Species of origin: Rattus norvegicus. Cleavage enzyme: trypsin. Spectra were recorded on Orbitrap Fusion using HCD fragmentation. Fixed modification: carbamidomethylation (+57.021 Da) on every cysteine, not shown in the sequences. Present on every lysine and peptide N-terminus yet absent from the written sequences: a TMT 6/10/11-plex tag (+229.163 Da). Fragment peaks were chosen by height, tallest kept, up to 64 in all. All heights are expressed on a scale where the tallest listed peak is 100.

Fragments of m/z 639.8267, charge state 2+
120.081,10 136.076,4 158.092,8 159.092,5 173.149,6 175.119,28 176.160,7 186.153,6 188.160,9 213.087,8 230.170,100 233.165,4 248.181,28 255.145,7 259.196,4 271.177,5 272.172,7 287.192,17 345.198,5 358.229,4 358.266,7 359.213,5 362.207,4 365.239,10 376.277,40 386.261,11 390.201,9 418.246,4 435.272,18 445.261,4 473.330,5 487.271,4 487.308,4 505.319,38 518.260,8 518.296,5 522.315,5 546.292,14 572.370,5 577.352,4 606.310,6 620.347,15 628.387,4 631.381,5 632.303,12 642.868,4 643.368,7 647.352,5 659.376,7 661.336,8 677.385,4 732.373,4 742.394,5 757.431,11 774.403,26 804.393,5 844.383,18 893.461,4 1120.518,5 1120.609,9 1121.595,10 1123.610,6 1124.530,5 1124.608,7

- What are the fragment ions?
  y1	175.119
y3	435.272
y5	647.352
b1	390.201
b2	518.260
b3	632.303
b5	844.383
y1-NH3	158.092
y2-NH3	271.177
y3-NH3	418.246
a1	362.207
immonium F	120.081
cleaved tag	230.170

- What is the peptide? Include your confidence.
  1) CQNPDFLR | 95%

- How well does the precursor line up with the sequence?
  We calculate m/z 639.8267, so the error is -0.1 ppm.

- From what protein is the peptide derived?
  Slit homolog 1 protein (Slit1, O88279), residues 698 to 705; the same sequence is also encoded elsewhere (other genes: 1).

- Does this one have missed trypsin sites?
  None were missed.

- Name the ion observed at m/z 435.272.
  The peak at m/z 435.272 is the ion y3, which here means the last 3 residues (FLR), charge 1+.